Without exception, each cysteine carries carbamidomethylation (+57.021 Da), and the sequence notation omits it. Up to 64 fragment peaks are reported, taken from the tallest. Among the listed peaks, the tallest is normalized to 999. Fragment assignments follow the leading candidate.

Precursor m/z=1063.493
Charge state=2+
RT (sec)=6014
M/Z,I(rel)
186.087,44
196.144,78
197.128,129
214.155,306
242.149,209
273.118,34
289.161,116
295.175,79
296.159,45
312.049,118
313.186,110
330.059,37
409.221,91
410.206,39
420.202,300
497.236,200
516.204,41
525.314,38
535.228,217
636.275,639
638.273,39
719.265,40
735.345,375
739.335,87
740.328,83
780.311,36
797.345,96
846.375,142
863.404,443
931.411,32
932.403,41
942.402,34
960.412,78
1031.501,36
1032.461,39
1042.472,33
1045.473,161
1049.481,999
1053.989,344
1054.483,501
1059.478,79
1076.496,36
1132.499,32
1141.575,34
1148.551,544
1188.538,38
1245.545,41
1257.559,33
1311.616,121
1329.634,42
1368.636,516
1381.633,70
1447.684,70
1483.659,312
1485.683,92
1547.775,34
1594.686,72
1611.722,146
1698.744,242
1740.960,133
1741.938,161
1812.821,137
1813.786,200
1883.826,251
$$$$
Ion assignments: 289.161 is y(2)+ +NR, 420.202 is y(3)+ +M, 535.228 is y(4)+ +D, 636.275 is y(5)+ +T, 735.345 is y(6)+ +V, 863.404 is y(7)+ +Q, 1049.481 is y(8)+ +W, 1148.551 is y(9)+ +V, 1311.616 is y(10)+ +Y, 1368.636 is y(11)+ +G, 1483.659 is y(12)+ +D, 1611.722 is y(13)+ +Q, 1698.744 is y(14)+ +S, 1883.826 is y(16)+ +AN, 242.149 is b(2)+ +QI, 313.186 is b(3)+ +A, 1076.496 is b(10)+, 846.375 is y(7)-NH3+, 1032.461 is y(8)-NH3+, 1594.686 is y(13)-NH3+, 295.175 is b(3)-H2O+, 296.159 is b(3)-NH3+, 409.221 is b(4)-H2O+, 410.206 is b(4)-NH3+, 497.236 is b(5)-NH3+, 739.335 is b(7)-H2O+, 740.328 is b(7)-NH3+, 797.345 is b(8)-NH3+, 960.412 is b(9)-NH3+, 1059.478 is b(10)-NH3+, 1245.545 is b(11)-NH3+, 214.155 is a(2)+, 1053.989 is prec-H2O++, 1054.483 is prec-NH3++, 186.087 is AN internal, 273.118 is ANS internal
Top candidate: QIANSQDGYVWQVTDMNR as its M+1 isotope
Confidence: 90%
Modified residues: none; Calculated monoisotopic mass: 2123.9695 Da; Organism: Homo sapiens; Order taken from the database: Q1-I2, N17-R18

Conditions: Derived from Homo sapiens. Sample details: material: cell lysate tryptic digest; method: 1D RP UHPLC-MS/MS, 180 min gradient. Proteins were cut into peptides with trypsin. These are HCD spectra.